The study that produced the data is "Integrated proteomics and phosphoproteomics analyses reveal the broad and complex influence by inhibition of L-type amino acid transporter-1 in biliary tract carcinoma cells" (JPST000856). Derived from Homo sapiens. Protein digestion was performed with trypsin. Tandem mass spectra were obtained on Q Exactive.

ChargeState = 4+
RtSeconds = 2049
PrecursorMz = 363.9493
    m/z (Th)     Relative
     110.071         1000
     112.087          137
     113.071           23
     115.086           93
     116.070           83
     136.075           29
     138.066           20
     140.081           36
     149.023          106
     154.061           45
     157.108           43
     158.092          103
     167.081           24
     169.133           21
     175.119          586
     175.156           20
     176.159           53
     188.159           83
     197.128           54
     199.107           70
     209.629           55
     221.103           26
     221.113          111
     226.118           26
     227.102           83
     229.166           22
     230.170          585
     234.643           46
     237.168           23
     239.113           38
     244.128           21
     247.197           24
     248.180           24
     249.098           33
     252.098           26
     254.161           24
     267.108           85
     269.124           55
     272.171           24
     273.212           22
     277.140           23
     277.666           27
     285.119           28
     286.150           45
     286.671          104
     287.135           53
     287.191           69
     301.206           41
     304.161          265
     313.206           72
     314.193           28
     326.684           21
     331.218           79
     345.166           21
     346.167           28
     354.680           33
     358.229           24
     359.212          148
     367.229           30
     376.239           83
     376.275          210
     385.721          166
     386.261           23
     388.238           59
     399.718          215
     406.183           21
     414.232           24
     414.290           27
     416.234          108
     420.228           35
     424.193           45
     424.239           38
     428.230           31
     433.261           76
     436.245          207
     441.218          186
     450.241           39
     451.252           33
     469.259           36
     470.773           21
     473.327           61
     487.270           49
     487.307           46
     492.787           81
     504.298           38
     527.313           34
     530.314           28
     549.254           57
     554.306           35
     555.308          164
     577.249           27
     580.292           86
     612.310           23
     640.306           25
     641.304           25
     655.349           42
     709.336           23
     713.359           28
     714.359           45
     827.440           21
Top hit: [+229.1629]-GQ[+0.9840]RPETLHER [0.99]
Precursor error: -0.2 ppm | Backbone bonds with an ion: 8 of 9 | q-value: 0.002 | Protein match: Sigma intracellular receptor 2 (TMEM97, Q5BJF2) | Residues: 131-140
Marked peaks: 110.07 H immonium | 112.09 R-NH3 immonium | 157.11 y1-H2O | 158.09 y1-NH3 | 175.12 y1 | 199.11 internal PE-CO | 221.11 y3++ | 227.10 internal PE | 230.17 tag ion | 239.11 internal HE-CO | 249.10 internal HE-H2O | 254.16 internal RP | 267.11 internal HE | 277.67 b3-H2O++ | 286.15 y2-H2O | 286.67 b3++ | 287.14 y2-NH3 | 287.19 b1 | 304.16 y2 | 326.68 b4-NH3++ | 388.24 a2 | 399.72 b5++ | 416.23 b2 | 424.19 y3-NH3 | 441.22 y3 | 450.24 b6++ | 554.31 y4 | 555.31 b3-NH3 | 655.35 y5